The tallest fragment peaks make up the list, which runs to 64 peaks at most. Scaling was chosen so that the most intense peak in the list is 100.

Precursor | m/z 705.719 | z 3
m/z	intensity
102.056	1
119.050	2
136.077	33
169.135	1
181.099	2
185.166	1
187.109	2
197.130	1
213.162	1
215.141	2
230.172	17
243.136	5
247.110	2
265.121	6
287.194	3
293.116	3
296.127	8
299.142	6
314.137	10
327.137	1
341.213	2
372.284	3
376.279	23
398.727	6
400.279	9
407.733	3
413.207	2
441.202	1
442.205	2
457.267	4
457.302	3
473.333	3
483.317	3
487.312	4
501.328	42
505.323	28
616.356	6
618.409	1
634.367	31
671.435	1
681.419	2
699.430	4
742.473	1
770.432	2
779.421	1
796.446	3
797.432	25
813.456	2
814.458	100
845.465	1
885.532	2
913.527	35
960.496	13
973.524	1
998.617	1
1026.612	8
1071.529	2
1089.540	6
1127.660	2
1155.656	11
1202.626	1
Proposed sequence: (+229.16)-GLTPTDVLEYYEEK(+229.16)
How sure: very strong
Close rivals: nothing close
Molecular formula: C91[13C]8H153N17[15N]2O31
Calculated monoisotopic mass: 2114.1189 Da
Share of listed intensity explained: 92%
Cleavages seen: 12 of 13
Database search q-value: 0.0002
Protein: nitrite reductase (cytochrome; ammonia-forming) (Dhaf_4234, B8FUH1)
Protein positions: 215-228
Species: Desulfitobacterium hafniense
Observed mass: 2114.135 Da
Peak labels: 376.279 (y_1), 505.323 (y_2), 634.367 (y_3), 797.432 (y_4), 960.496 (y_5), 1089.540 (y_6), 1202.626 (y_7), 287.194 (b_1), 400.279 (b_2), 501.328 (b_3), 699.430 (b_5), 814.458 (b_6), 913.527 (b_7), 1026.612 (b_8), 1155.656 (b_9), 487.312 (y_2-H2O), 616.356 (y_3-H2O), 779.421 (y_4-H2O), 1071.529 (y_6-H2O), 483.317 (b_3-H2O), 681.419 (b_5-H2O), 796.446 (b_6-H2O), 372.284 (a_2), 473.333 (a_3), 671.435 (a_5), 885.532 (a_7), 998.617 (a_8), 1127.660 (a_9), 185.166 (int VL-CO), 197.130 (int LT-H2O), 213.162 (int VL), 215.141 (int LT), 243.136 (int LE), 265.121 (int EY-CO), 293.116 (int EY), 296.127 (int PTD-H2O), 299.142 (int YY-CO), 314.137 (int PTD), 327.137 (int YY), 413.207 (int PTDV), 102.056 (imm(E)), 136.077 (imm(Y)), 230.172 (whole tag)

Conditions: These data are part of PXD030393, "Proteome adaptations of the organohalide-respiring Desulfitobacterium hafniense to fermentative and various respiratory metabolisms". The sample under study is from Desulfitobacterium hafniense DCB-2. Recorded for this sample: strain: DCB-2; material: cells; extract: OFF-Gel peptide fraction; fraction: 01. Cleaved with trypsin. For these measurements the instrument was Orbitrap Fusion Lumos and fragmentation was done by HCD.